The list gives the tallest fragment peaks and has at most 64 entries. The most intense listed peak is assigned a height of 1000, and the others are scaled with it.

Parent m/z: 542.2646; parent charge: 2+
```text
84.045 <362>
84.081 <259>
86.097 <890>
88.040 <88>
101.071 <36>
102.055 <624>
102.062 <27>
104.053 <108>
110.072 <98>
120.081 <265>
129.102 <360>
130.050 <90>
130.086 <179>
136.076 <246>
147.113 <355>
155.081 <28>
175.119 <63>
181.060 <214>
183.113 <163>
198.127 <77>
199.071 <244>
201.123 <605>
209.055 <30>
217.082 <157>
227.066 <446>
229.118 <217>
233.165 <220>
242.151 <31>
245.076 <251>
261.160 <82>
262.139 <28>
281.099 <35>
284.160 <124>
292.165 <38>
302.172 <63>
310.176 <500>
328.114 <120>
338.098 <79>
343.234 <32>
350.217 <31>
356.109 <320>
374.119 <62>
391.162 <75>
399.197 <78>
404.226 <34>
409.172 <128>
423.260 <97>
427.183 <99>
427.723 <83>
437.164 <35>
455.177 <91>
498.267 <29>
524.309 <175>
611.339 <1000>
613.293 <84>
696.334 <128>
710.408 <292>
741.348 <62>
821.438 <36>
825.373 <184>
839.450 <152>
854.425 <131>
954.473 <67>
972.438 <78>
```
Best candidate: EN[Deamidated]EVSTLYK
Assignment confidence: 0.99
Close rivals: nothing close
Modifications: deamidation on N2
Precursor mass error: +1.4 ppm
Intensity explained: 70%
Measured neutral mass: 1082.515 Da
Order taken from the database: none
Marked peaks: 84.045 = imm. E-H2O, 84.081 = imm. K-NH3, 86.097 = imm. L/I, 102.055 = a(1), 129.102 = y(1)-H2O, 130.086 = y(1)-NH3, 136.076 = imm. Y, 147.113 = y(1), 201.123 = int(EV-CO), 217.082 = a(2), 227.066 = b(2)-H2O, 229.118 = int(EV), 245.076 = b(2), 284.160 = int(STL-H2O), 292.165 = y(2)-H2O, 302.172 = int(STL), 310.176 = y(2), 356.109 = b(3)-H2O, 374.119 = b(3), 423.260 = y(3), 455.177 = b(4)-H2O, 524.309 = y(4), 611.339 = y(5), 710.408 = y(6), 821.438 = y(7)-H2O, 839.450 = y(7), 954.473 = y(8)

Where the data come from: Material from Homo sapiens was analysed. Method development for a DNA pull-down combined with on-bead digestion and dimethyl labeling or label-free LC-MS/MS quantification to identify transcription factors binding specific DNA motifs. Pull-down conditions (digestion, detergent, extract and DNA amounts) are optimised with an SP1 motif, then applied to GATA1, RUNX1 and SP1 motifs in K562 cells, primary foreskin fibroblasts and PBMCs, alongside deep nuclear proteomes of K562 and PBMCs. Sample conditions: material: peripheral blood mononuclear cell nuclear extract; treatment: none (nuclear proteome); extract: nuclear extract, FASP digest; method: label-free, SAX fractionation; fraction: SAX pH 4. Digestion protease: trypsin. The technique used to fragment the peptides was HCD.